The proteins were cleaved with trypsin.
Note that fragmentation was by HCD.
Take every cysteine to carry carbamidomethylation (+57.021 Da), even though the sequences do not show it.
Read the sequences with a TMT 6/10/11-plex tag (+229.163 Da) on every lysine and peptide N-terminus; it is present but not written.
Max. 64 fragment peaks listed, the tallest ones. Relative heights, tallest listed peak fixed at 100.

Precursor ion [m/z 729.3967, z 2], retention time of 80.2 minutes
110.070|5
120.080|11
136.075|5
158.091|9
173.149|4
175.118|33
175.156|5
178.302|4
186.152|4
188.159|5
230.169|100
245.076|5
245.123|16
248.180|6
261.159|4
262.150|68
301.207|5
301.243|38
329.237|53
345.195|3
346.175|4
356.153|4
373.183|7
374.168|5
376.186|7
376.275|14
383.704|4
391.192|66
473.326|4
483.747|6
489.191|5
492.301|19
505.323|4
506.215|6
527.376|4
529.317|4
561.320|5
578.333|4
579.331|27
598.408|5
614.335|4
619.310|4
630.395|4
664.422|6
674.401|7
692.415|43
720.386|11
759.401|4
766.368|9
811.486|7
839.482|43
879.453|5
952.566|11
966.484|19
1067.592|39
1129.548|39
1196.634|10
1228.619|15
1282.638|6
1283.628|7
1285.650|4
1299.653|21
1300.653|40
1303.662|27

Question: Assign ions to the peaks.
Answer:
  175.118 y1 +R
  262.150 y2 +S
  391.192 y3 +E
  506.215 y4 +D
  766.368 y6 +FL
  879.453 y7 +L
  966.484 y8 +S
  483.747 y8^2
  1129.548 y9 +Y
  329.237 b1 +V
  492.301 b2 +Y
  579.331 b3 +S
  692.415 b4 +L
  839.482 b5 +F
  952.566 b6 +L
  1067.592 b7 +D
  1196.634 b8 +E
  158.091 y1-NH3
  245.123 y2-NH3
  373.183 y3-H2O
  374.168 y3-NH3
  489.191 y4-NH3
  561.320 b3-H2O
  674.401 b4-H2O
  301.243 a1
  664.422 a4
  811.486 a5
  720.386 p-H2O^2
  245.076 DE internal
  261.159 LF internal
  376.186 FLD internal
  120.080 F immonium
  136.075 Y immonium
  230.169 intact tag

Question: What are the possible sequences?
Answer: VYSLFLDESR
Conf.: high

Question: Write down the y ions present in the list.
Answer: y1, y2, y3, y4, y6, y7, y8 and y9.

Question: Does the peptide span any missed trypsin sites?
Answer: Count: 0.

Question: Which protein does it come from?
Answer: RuvB-like 2 (RUVBL2, Q9Y230, Homo sapiens), residues 429 to 438; number of other genes with the same peptide: 1.

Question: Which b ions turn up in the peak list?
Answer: b1, b2, b3, b4, b5, b6, b7 and b8.